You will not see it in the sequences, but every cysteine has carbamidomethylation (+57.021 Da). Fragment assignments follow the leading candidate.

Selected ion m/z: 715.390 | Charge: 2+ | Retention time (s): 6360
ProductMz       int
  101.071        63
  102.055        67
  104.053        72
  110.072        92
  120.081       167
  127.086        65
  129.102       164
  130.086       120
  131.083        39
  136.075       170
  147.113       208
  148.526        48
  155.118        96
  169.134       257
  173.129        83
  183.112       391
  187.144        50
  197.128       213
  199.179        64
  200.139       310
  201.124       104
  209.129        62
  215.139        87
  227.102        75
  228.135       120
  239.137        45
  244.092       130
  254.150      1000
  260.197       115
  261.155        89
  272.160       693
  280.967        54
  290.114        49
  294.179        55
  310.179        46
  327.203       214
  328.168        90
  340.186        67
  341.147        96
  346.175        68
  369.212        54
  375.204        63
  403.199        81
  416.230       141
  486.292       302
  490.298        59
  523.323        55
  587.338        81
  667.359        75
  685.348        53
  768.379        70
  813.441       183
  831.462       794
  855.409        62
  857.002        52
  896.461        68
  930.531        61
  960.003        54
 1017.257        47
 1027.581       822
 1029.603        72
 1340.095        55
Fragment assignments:
  147.11 y1 +K
  260.20 y2 +L
  486.29 y4 +PE
  587.34 y5 +T
  831.46 y7 +PF
  416.23 y7²⁺
  930.53 y8 +V
  1027.58 y9 +P
  201.12 b2 +LS
  272.16 b3 +A
  403.20 b4 +M
  129.10 y1-H2O
  130.09 y1-NH3
  183.11 b2-H2O
  254.15 b3-H2O
  173.13 a2
  375.20 a4
  169.13 int. PV-CO
  197.13 int. PV
  227.10 int. PE
  294.18 int. PVP
  328.17 int. MPV
  340.19 int. PEL
  346.18 int. PFT
  102.06 imm E
  104.05 imm M
  120.08 imm F
Match: LSAMPVPFTPELK
Probability correct: 0.99
PTMs: none
Monoisotopic mass: 1428.7687 Da
Explained intensity: 68%
Bonds covered: 9 of 12

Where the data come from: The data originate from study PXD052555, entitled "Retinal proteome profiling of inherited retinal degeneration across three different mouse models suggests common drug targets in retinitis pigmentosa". The analysed material came from Mus musculus. Sample details: material: retina; genotype: wild type; health: healthy; time: postnatal day 38; setting: dark rearing to postnatal day 28, then cyclic light rearing for 9 days; sex: female. Proteolytic enzyme: trypsin. Acquisition: HCD on Q Exactive.